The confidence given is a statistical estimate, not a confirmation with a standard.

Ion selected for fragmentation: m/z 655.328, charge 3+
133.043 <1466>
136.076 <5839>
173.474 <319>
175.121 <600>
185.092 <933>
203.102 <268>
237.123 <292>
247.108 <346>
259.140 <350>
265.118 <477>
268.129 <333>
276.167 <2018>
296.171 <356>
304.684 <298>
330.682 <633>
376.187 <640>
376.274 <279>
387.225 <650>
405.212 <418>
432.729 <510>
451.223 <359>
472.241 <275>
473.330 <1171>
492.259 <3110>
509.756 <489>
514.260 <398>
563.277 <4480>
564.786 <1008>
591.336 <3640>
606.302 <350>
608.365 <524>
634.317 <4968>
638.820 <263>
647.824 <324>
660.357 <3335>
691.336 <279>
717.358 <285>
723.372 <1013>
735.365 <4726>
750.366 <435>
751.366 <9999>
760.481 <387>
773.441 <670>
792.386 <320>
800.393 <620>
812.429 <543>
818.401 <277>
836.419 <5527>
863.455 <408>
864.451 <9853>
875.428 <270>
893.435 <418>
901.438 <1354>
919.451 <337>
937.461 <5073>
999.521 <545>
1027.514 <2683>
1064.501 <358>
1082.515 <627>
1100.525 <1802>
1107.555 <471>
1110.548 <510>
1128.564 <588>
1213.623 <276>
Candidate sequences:
1. [TMT6plex]-FDVC[Carbamidomethyl]LYTTTAASETR, probability 99%
Formula: C82[13C]4H135N20[15N]O29S; Backbone bonds with an ion: 11 of 14; Protein match: Hydroxyproline-rich cell wall protein (CHLRE_16g693600v5, A0A2K3CSD7); Location: 20-34; Measured neutral mass: 1962.962 Da; Termini: one end was not made by the enzyme; Residues whose order the peaks leave open: F1-V3, A11-S12
Peak labels: C(cam) immonium (133.043), Y immonium (136.076), y1 (175.121), int. TT-H2O (185.092), int. TT (203.102), int. YT-CO (237.123), int. YT-H2O (247.108), y2-NH3 (259.140), int. YT (265.118), y2 (276.167), y3 (405.212), y5 (563.277), b3 (591.336), y6 (634.317), y7-H2O (717.358), a4 (723.372), y7 (735.365), b4 (751.366), y8-H2O (818.401), y8 (836.419), b5 (864.451), y9-H2O (919.451), y9 (937.461), a6 (999.521), b6 (1027.514), y10-H2O (1082.515), y10 (1100.525), b7-H2O (1110.548), b7 (1128.564)

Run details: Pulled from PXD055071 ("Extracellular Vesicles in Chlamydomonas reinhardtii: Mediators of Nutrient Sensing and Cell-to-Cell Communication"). Species: Chlamydomonas reinhardtii. Sample conditions: material: extracellular vesicles from culture medium. The peptides come from proteins digested with trypsin. MS/MS on Orbitrap Fusion, fragmentation by HCD.